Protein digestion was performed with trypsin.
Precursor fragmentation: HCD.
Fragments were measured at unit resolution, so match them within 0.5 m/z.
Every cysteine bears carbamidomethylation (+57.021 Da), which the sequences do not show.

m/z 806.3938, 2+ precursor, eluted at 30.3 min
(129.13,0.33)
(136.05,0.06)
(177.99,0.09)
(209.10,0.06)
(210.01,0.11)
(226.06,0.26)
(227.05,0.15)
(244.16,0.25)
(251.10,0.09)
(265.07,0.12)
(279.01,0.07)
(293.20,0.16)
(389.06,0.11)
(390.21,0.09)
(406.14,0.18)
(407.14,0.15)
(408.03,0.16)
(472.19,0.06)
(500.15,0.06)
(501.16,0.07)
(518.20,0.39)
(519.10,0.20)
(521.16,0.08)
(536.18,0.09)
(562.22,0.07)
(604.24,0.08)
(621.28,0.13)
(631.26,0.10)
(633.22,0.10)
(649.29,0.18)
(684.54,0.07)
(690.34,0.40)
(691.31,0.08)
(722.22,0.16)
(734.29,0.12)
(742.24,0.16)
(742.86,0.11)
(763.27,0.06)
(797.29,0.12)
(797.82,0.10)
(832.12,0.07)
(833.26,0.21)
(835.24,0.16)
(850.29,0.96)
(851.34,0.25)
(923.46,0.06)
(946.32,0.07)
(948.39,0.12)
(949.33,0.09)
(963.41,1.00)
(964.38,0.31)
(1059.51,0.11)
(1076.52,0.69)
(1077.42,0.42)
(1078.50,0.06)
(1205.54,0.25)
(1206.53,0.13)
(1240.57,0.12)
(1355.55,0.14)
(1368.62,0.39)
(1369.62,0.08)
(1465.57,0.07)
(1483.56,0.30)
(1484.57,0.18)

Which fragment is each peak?
963.41: y8, 850.29: y7, 1076.52: y9, 1077.42: y9 isotope, 690.34: y6, 1368.62: y11, 518.20: y4 or b4-H2O, 129.13: y1-H2O, 964.38: y8 isotope, 1483.56: y12, 226.06: b2-H2O, 851.34: y7 isotope, 244.16: b2, 1205.54: y10, 833.26: y7-NH3, 1484.57: y12 isotope, 649.29: b5, 742.24: y12²⁺, 407.14: b3, 621.28: a5, 1206.53: y10 isotope, 797.29: prec-H2O²⁺, 389.06: b3-H2O, 1059.51: y9-NH3, 631.26: b5-H2O, 633.22: y5, 536.18: b4, 1369.62: y11 isotope, 691.31: y6 isotope, 946.32: y8-NH3, 501.16: y4-NH3, 136.05: imm Y, 500.15: y4-H2O

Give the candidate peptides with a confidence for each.
KDYELLCGDNTRK
Estimated probability: 99%
Also possible: n/a

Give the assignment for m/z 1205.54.
Peak at m/z 1205.54, assigned y10: the last 10 residues (ELLCGDNTRK), charge 1+.

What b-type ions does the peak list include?
b2, b3, b4 and b5.

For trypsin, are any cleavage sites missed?
2, on the C-terminal side of K1 and R12.

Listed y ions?
y5, y6, y7, y8, y9, y10, y11 and y12.